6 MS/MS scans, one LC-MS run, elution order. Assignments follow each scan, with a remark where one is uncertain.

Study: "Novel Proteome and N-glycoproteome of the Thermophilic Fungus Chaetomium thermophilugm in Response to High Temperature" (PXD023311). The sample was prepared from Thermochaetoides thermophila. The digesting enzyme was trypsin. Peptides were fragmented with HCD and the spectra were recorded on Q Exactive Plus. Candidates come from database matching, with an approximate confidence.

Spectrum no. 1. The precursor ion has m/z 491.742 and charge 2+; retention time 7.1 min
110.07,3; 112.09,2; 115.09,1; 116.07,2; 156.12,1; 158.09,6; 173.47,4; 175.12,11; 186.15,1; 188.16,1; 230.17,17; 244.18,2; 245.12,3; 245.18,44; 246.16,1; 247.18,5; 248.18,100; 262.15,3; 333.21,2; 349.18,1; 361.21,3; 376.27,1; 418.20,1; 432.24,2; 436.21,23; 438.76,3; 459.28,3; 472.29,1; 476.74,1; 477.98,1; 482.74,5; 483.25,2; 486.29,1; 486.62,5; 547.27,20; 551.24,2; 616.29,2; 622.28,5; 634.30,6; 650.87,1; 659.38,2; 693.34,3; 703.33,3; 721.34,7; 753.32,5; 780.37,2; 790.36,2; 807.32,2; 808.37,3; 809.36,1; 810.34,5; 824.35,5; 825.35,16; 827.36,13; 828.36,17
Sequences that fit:
1) [TMT6plex]-MADSSSR | 99%
Fragment annotation: y4 at 436.21 | b3 at 547.27 | intact tag at 230.17 | y1 at 175.12 | b5 at 721.34 | b4 at 634.30 | y1-NH3 at 158.09 | prec-H2O(2+) at 482.74 | y6 at 622.28 | y2-NH3 at 245.12 | b1 at 361.21 | b5-H2O at 703.33 | b6 at 808.37 | y2 at 262.15 | a5 at 693.34 | imm(R-NH3) at 112.09 | b2 at 432.24 | a6 at 780.37 | b6-H2O at 790.36 | a1 at 333.21 | y5 at 551.24 | b4-H2O at 616.29 | y4-H2O at 418.20 | y3 at 349.18

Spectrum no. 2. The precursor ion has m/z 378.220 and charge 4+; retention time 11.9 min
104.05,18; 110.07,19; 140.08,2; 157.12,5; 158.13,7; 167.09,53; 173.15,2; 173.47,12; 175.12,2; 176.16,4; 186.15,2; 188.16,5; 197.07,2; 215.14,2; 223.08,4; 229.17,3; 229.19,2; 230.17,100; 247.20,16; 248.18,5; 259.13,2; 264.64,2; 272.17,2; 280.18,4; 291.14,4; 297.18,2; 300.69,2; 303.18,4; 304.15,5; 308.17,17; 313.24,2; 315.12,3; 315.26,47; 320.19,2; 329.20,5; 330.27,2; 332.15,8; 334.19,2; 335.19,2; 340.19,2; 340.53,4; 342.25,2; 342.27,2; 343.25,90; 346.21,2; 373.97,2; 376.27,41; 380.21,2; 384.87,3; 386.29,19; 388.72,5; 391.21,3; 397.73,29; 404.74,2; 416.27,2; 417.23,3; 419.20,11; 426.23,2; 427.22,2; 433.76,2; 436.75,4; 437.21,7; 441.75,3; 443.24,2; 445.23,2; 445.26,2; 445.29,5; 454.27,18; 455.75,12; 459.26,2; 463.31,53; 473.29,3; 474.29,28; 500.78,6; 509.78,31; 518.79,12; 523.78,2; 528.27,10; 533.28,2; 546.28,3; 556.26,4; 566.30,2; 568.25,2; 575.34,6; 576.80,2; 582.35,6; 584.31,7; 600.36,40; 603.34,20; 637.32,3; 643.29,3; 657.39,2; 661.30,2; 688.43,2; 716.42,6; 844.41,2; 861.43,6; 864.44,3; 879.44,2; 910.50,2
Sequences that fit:
1) [TMT6plex]-IMELH[Carbamidomethyl]HSK[TMT6plex] | 90%
Fragment annotation: intact tag at 230.17 | b1 at 343.25 | y2 at 463.31 | a1 at 315.26 | y1 at 376.27 | y3 at 600.36 | y6-H2O(2+) at 509.78 | y4(2+) at 397.73 | b2 at 474.29 | b3 at 603.34 | imm(H) at 110.07 | imm(M) at 104.05 | y5(2+) at 454.27 | int. LH[Carbamidomethyl] at 308.17 | y6(2+) at 518.79 | b5(2+) at 455.75 | int. ELH[Carbamidomethyl]-H2O at 419.20 | int. H[Carbamidomethyl]H at 332.15 | int. ELH[Carbamidomethyl] at 437.21 | y7(2+) at 584.31 | a3 at 575.34 | b4 at 716.42 | y3-H2O at 582.35 | int. H[Carbamidomethyl]H-CO at 304.15 | y2-H2O at 445.29 | y4-H2O(2+) at 388.72 | y5(3+) at 303.18 | int. LH[Carbamidomethyl]-CO at 280.18 | int. LH[Carbamidomethyl]H at 445.23 | y5-H2O(2+) at 445.26 | a4 at 688.43 | y3(2+) at 300.69 | prec-NH3(4+) at 373.97 | b5 at 910.50 | int. MELH[Carbamidomethyl] at 568.25

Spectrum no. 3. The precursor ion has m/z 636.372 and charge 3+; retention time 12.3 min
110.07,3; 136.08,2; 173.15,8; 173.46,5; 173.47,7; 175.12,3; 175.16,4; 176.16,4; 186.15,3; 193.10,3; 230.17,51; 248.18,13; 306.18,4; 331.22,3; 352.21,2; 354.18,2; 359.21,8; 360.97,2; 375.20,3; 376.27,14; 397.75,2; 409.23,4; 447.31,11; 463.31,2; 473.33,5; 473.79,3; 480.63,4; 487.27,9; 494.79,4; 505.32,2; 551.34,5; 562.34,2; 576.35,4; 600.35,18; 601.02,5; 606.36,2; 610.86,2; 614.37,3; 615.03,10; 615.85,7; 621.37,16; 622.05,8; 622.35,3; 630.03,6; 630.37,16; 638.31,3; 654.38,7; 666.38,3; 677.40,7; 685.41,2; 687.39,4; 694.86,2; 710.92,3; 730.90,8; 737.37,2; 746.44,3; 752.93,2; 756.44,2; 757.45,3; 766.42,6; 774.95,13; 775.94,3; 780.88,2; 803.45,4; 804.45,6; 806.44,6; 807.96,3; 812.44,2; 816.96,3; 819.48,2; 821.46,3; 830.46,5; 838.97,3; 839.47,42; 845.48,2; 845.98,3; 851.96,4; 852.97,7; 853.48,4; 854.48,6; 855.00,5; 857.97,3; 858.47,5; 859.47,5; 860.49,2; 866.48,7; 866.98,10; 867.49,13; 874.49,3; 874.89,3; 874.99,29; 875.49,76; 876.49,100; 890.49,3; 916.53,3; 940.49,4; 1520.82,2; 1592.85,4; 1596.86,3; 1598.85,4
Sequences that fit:
1) [TMT6plex]-EGAISK[TMT6plex]E[Carbamidomethyl]TEAK[TMT6plex] | 70%
Fragment annotation: intact tag at 230.17 | b4 at 600.35 | prec-H2O(3+) at 630.37 | y1 at 376.27 | y10(2+) at 774.95 | y2 at 447.31 | b3 at 487.27 | b1 at 359.21 | b9(2+) at 730.90 | y7(2+) at 654.38 | b7(2+) at 615.85 | y4 at 677.40 | b10(2+) at 766.42 | b5 at 687.39 | y3 at 576.35 | y8(2+) at 710.92 | a1 at 331.22 | y9(2+) at 746.44 | b8(2+) at 666.38 | y6(2+) at 610.86

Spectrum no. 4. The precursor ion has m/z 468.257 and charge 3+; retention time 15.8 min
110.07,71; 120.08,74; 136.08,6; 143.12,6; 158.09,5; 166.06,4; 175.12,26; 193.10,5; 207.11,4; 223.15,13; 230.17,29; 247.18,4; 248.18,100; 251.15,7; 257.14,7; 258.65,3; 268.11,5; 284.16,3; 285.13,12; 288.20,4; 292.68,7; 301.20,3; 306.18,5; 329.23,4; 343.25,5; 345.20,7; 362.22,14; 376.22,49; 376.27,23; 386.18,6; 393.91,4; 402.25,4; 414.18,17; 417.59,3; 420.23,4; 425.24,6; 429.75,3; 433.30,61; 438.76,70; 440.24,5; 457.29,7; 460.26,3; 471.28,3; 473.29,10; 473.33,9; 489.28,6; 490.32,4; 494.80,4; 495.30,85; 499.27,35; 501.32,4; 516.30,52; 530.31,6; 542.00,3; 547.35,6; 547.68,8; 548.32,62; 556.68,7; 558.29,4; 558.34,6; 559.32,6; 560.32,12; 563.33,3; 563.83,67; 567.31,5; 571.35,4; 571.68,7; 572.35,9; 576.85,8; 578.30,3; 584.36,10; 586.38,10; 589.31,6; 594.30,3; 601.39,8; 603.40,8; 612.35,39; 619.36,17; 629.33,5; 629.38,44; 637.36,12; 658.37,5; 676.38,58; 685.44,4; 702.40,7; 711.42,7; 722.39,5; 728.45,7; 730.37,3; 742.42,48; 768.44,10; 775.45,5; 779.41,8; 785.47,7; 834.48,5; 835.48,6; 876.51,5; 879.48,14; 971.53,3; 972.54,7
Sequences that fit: unknown

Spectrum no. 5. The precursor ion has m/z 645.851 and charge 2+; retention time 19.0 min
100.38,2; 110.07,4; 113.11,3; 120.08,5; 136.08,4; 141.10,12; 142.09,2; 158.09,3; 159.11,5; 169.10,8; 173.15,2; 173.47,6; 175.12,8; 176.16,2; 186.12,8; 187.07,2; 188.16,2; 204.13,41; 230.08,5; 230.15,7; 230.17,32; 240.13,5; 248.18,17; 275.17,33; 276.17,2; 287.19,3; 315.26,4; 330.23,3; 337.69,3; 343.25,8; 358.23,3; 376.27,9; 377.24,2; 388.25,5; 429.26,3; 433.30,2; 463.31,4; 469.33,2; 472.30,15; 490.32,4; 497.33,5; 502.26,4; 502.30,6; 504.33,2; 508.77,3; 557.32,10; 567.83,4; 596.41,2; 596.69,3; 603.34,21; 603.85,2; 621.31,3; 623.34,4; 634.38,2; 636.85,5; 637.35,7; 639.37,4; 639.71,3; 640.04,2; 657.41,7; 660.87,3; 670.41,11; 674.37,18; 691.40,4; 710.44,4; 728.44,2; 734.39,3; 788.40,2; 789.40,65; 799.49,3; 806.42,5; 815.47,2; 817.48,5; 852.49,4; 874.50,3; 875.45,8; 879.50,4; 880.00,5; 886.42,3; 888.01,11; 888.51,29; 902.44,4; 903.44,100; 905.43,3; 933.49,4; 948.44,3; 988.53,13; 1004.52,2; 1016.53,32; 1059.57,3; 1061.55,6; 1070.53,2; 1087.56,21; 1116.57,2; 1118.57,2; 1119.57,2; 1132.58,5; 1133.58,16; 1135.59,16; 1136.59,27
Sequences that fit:
1) [TMT6plex]-GAAQLFGNAGR | 90%
Fragment annotation: intact tag at 230.17 | b8 at 988.53 | b5 at 670.41 | b4 at 557.32 | y1 at 175.12 | prec-NH3(2+) at 637.35 | b6 at 817.48 | imm(F) at 120.08 | prec-H2O(2+) at 636.85 | y9 at 933.49 | b9 at 1059.57 | b3 at 429.26 | y7 at 734.39 | y1-NH3 at 158.09 | y6 at 621.31 | b7 at 874.50 | b1 at 287.19 | a2 at 330.23 | b2 at 358.23 | y10 at 1004.52

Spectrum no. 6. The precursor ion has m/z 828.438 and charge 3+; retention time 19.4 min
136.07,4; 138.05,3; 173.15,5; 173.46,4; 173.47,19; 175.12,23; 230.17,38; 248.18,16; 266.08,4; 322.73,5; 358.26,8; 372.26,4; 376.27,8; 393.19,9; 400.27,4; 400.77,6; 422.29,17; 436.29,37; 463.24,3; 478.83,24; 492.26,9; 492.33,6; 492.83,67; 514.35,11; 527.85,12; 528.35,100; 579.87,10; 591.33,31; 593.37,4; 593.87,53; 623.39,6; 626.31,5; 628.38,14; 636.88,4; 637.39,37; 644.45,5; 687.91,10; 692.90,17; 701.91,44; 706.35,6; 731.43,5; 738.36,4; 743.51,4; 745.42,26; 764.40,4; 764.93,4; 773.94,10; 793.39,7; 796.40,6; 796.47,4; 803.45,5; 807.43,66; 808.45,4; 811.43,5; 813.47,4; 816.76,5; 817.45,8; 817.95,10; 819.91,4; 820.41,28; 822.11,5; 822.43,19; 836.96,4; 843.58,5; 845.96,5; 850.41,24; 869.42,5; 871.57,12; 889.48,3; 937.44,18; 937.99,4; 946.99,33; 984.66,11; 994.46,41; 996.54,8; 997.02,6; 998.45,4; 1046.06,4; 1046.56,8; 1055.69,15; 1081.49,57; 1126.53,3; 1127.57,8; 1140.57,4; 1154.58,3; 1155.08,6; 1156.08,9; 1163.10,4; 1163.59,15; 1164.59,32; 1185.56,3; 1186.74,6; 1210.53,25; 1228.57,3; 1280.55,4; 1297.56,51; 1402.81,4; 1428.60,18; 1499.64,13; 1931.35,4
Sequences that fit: not identified